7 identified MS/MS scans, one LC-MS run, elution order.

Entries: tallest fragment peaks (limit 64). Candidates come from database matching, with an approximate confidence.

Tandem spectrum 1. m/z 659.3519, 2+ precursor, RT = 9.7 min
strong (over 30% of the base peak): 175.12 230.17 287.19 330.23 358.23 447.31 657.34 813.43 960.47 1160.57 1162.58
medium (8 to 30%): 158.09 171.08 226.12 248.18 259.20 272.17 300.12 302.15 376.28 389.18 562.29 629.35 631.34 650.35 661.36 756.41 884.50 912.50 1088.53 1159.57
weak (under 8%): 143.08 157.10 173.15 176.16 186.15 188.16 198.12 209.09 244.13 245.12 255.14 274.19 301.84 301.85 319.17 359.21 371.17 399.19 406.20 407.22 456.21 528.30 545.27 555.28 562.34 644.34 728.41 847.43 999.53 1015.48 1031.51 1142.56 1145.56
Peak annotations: 175.12 y1 +R; 319.17 y3 +GS; 406.20 y4 +S; 562.29 y6 +GV; 661.36 y7 +V; 847.43 y9 +GE; 960.47 y10 +P(ox); 1031.51 y11 +A; 287.19 b1 +(tmt)-G; 358.23 b2 +A; 528.30 b4 +P(ox)G; 657.34 b5 +E; 756.41 b6 +V; 813.43 b7 +G; 912.50 b8 +V; 999.53 b9 +S; 158.09 y1-NH3; 245.12 y2-NH3; 302.15 y3-NH3; 389.18 y4-NH3; 545.27 y6-NH3; 644.34 y7-NH3; 259.20 a1; 330.23 a2; 629.35 a5; 728.41 a6; 884.50 a8; 650.35 precursor-H2O^2; 143.08 internal P(ox)G-CO; 157.10 internal VG; 171.08 internal P(ox)G; 226.12 internal GVS-H2O; 244.13 internal GVS; 300.12 internal P(ox)GE; 399.19 internal P(ox)GEV; 456.21 internal P(ox)GEVG; 555.28 internal P(ox)GEVGV; 230.17 cleaved tag
Proposed peptides:
- (tmt)-GAP(ox)GEVGVSGSR	0.90
Matched intensity: 61% | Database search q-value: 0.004 | From protein: Type I collagen (A0A3G1ZIU1)

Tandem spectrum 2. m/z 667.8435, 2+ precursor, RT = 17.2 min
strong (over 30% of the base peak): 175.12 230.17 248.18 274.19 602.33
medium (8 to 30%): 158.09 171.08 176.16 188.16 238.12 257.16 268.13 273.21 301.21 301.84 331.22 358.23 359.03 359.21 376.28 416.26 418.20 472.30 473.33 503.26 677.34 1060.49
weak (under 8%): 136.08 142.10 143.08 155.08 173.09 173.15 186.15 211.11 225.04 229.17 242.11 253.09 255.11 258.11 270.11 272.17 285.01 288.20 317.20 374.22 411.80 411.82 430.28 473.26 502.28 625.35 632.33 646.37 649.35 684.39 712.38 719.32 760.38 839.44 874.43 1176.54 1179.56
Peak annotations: 175.12 y1 +R; 274.19 y2 +V; 359.21 b1 +(tmt)-E; 472.30 b2 +L; 632.33 b3 +C(cam); 760.38 b4 +Q; 874.43 b5 +N; 1060.49 b7 +AD; 158.09 y1-NH3; 257.16 y2-NH3; 331.22 a1; 230.17 cleaved tag
Proposed peptides:
- (tmt)-ELC(cam)QNADVR at M+1	0.99
Matched intensity: 42% | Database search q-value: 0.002 | From protein: Hemocyanin type 2 (A0A7R6MNQ8)

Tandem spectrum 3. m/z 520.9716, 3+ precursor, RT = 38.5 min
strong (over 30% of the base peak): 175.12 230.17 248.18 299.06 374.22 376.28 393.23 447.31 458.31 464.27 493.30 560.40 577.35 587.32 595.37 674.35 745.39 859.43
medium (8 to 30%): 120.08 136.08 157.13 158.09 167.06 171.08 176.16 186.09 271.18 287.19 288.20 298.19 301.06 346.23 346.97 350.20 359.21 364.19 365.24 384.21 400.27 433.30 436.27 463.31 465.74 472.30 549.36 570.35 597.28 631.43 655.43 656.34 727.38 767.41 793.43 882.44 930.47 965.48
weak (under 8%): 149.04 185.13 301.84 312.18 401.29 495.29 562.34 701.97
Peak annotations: 376.28 y1 +K(tmt); 447.31 y2 +A; 560.40 y3 +L; 631.43 y4 +A; 359.21 b1 +(tmt)-E; 472.30 b2 +L; 587.32 b3 +D; 674.35 b4 +S; 745.39 b5 +A; 859.43 b6 +N; 930.47 b7 +A; 656.34 b4-H2O; 727.38 b5-H2O; 230.17 cleaved tag
Proposed peptides:
- (tmt)-ELDSANAALAK(tmt)	0.99
Matched intensity: 36% | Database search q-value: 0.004 | From protein: Paramyosin (A0A286QYA2) | Cleavage: one end was not made by the enzyme

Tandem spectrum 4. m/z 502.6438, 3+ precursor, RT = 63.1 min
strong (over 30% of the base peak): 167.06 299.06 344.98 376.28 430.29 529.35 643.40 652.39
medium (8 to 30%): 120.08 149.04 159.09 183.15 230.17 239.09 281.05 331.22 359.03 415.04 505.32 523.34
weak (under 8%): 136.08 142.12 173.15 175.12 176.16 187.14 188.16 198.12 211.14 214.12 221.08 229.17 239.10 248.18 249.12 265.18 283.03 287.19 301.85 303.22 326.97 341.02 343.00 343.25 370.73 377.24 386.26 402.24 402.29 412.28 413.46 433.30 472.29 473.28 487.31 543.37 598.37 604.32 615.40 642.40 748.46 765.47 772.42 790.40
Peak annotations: 376.28 y1 +K(tmt); 505.32 y2 +E; 652.39 y3 +F; 765.47 y4 +L; 331.22 b1 +(tmt)-T; 430.29 b2 +V; 529.35 b3 +V; 643.40 b4 +N; 487.31 y2-H2O; 412.28 b2-H2O; 303.22 a1; 402.29 a2; 615.40 a4; 183.15 internal PL-CO; 211.14 internal PL; 214.12 internal VN; 120.08 immonium F; 230.17 cleaved tag
Proposed peptides:
- (tmt)-TVVNPLFEK(tmt) at M+1	0.99
Matched intensity: 53% | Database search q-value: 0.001 | From protein: 60S ribosomal protein L7a (RPL7A, A0A0H4PIL4)

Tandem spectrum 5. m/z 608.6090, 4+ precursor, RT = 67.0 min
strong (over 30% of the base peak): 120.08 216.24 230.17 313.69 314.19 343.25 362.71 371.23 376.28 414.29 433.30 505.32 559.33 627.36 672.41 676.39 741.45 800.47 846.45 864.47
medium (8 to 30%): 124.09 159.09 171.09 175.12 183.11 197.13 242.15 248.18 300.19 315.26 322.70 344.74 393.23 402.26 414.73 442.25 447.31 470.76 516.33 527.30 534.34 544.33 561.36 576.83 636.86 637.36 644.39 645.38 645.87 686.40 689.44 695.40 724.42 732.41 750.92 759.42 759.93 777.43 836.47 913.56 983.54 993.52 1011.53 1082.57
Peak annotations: 175.12 y1 +R; 344.74 y3^2 +K(tmt)R; 402.26 y4^2 +D; 645.87 y9^2; 695.40 y10^2 +V; 343.25 b1 +(tmt)-L; 559.33 b3 +SE; 672.41 b4 +L; 800.47 b5 +Q; 913.56 b6 +I; 636.86 y9-H2O^2; 637.36 y9-NH3^2; 686.40 y10-H2O^2; 750.92 y11-NH3^2; 315.26 a1; 230.17 cleaved tag
Proposed peptides:
- (tmt)-LSELQIQVTALSN(deam)DK(tmt)RR at M+1	0.90
Matched intensity: 26% | From protein: Paramyosin (A0A286QYA2)

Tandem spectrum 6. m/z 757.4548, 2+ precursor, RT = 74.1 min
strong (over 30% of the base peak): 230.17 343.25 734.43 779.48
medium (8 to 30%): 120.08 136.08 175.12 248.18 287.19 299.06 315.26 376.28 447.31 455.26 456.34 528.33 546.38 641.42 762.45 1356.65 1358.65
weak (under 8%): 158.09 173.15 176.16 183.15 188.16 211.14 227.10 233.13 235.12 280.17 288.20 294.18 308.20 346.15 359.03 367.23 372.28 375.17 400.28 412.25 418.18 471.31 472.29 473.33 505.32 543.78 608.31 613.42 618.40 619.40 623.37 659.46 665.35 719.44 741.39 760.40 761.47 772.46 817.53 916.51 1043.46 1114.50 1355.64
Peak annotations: 175.12 y1 +R; 288.20 y2 +L; 472.29 y4 +PS; 779.48 y7 +PPL; 343.25 b1 +(tmt)-I; 456.34 b2 +I; 619.40 b3 +Y; 734.43 b4 +D; 158.09 y1-NH3; 455.26 y4-NH3; 761.47 y7-H2O; 762.45 y7-NH3; 315.26 a1; 183.15 internal PL-CO; 211.14 internal PL; 308.20 internal PPL; 136.08 immonium Y; 230.17 cleaved tag
Proposed peptides:
- (tmt)-IIYDPPLPSLR at M+1	0.99
Matched intensity: 57% | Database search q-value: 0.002 | From protein: Amine oxidase (A0A977R1B8)

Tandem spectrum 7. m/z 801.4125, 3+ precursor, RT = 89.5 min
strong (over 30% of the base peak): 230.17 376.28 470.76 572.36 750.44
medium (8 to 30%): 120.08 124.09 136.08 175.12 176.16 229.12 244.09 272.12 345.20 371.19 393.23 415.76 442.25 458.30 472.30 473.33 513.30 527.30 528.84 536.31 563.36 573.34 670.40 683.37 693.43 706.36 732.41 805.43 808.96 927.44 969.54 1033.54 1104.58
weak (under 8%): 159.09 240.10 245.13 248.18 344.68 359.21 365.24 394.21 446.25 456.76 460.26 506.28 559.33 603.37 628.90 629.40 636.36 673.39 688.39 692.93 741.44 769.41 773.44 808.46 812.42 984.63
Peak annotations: 376.28 y1 +K(tmt); 536.31 y2 +C(cam); 683.37 y3 +F; 812.42 y4 +E; 927.44 y5 +D; 706.36 b4; 805.43 b5 +V; 1033.54 b7 +LD; 1104.58 b8 +A; 741.44 b5-CH4SO; 969.54 b7-CH4SO; 371.19 internal LEQ; 120.08 immonium F; 230.17 cleaved tag
Proposed peptides:
- (tmt)-LM(ox)ESVLDALEQDEFC(cam)K(tmt) at M+1	0.90
Matched intensity: 35% | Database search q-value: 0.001 | From protein: Hemocyanin type 1 (A0A7R6RYX0)

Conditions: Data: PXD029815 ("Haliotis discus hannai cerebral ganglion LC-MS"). Material from Haliotis discus hannai was analysed. The sample: run type: fraction series; material: cerebral ganglion; time of day: 00:00 (group D) and 12:00 (group L) mixed in TMT set. The digestion used trypsin. The measurements used LTQ FT as the mass spectrometer and HCD for fragmentation.